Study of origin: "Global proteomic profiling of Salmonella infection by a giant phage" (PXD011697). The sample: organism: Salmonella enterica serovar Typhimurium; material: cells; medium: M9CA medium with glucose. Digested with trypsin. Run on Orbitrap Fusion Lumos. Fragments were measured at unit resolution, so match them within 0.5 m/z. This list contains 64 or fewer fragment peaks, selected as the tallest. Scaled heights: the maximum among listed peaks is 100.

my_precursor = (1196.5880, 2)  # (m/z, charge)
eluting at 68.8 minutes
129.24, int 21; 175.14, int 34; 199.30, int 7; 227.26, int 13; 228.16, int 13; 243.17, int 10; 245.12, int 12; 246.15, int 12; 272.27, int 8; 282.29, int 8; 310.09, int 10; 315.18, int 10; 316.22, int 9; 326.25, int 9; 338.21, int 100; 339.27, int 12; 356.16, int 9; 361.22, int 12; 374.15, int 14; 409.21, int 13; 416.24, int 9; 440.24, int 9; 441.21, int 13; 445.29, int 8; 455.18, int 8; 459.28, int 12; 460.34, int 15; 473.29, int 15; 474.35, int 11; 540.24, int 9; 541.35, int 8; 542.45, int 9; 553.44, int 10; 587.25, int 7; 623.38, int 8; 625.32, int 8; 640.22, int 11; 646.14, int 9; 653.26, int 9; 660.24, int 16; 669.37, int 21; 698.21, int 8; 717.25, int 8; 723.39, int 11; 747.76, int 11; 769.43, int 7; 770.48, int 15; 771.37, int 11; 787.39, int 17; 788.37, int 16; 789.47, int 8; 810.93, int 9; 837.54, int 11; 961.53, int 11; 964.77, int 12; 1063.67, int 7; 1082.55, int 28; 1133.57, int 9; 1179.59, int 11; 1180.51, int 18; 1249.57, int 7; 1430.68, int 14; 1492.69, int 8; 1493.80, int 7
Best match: M(ox)PEVNEAIPMPLGHGSLEIGER
Probability correct: 75%
Runners-up: M(ox)PEVNEAIPM(ox)PLGHGALEIGER (10%); another sequence or form (15%)
Peak assignments (first sequence): 175.14 y1; 227.26 b2-H2O; 245.12 b2; 356.16 b3-H2O; 361.22 y3; 374.15 b3; 445.29 a4; 455.18 b4-H2O; 473.29 b4; 587.25 b5; 769.43 b7-H2O; 787.39 b7; 1492.69 y14; 1493.80 y14 iso1